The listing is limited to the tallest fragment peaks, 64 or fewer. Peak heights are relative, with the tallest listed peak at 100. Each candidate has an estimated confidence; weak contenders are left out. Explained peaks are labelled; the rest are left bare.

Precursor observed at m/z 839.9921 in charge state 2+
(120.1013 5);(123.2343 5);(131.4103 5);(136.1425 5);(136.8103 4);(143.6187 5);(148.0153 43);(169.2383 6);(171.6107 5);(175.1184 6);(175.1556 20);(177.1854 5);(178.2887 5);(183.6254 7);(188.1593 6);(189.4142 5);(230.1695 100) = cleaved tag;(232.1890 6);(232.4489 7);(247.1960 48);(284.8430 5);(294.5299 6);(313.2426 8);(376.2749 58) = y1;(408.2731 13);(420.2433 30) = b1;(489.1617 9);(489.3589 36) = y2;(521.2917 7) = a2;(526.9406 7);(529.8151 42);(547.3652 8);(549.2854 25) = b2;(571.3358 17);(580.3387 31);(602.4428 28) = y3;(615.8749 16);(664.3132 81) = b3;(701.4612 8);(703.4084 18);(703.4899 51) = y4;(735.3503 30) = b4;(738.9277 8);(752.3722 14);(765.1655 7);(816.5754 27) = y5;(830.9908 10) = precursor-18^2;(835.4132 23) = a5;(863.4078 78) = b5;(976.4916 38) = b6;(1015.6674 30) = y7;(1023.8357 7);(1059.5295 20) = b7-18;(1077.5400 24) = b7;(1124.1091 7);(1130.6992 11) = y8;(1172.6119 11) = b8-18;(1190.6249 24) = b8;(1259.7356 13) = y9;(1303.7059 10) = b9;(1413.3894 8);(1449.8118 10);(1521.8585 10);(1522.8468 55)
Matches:
  [+229.1629]-W[+3.9949]EDAQITLLK[+229.1629] [probable]
Modifications: a TMT 6/10/11-plex tag on the N-terminus, oxidation to kynurenine on W1 and a TMT 6/10/11-plex tag on K10; Elemental formula: C71[13C]8H129N15[15N]2O22; Monoisotopic mass: 1677.9707 Da; Mass error: -0.6 ppm; Matched intensity: 60%; Species: Mus musculus; Stretches of unproven order: none

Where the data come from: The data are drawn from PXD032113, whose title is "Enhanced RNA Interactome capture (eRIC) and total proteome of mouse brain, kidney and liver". Organism: Mus musculus. Recorded for this sample: strain: C57BL/6J; genotype: wild type. The sample was digested using trypsin. Mass spectrometer used: Orbitrap Fusion Lumos.